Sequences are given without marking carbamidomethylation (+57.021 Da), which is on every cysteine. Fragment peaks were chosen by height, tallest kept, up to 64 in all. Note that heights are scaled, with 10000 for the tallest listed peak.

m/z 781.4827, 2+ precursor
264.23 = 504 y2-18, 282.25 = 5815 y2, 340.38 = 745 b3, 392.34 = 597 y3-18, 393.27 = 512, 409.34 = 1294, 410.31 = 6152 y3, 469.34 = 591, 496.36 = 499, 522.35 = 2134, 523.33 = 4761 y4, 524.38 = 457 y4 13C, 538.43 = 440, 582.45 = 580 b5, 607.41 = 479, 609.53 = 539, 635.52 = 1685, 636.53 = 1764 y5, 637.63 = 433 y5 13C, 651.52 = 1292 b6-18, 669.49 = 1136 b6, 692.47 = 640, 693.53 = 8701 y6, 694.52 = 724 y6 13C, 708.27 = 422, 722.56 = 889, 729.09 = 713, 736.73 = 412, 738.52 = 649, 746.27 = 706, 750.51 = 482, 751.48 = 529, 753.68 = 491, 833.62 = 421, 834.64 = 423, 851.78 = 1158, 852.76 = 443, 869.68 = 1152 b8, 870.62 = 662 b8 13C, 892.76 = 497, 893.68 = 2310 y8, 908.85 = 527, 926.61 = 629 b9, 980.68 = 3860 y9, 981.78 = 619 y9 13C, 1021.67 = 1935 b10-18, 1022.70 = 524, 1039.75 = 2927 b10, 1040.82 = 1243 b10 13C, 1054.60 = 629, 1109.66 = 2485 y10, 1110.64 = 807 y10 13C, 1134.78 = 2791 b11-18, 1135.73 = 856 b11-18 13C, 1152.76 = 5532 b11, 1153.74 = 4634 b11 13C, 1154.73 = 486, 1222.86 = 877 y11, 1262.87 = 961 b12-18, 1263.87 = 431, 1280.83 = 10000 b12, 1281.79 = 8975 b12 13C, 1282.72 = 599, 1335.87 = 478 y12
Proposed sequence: LLLLESISGLLQPR[Label:13C(6)15N(4)] (confident, 98%)
Mods: a heavy SILAC label on R14
Elemental formula: C65[13C]6H126N14[15N]4O20
Monoisotopic mass: 1560.9478 Da
Precursor error: +1.9 ppm
Matched intensity: 81%
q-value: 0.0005
Observed mass: 1560.951 Da

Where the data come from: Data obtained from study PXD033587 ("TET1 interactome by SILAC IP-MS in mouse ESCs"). Sample: Mus musculus. Recorded for this sample: material: embryonic stem cells; silac mix: empty vector IP (light) vs Tet1 FLAG IP (heavy). Proteins were subjected to digestion with trypsin. Precursors were fragmented using CID; instrument: LTQ Orbitrap Velos. MS2 resolution: low (0.5 m/z tolerance).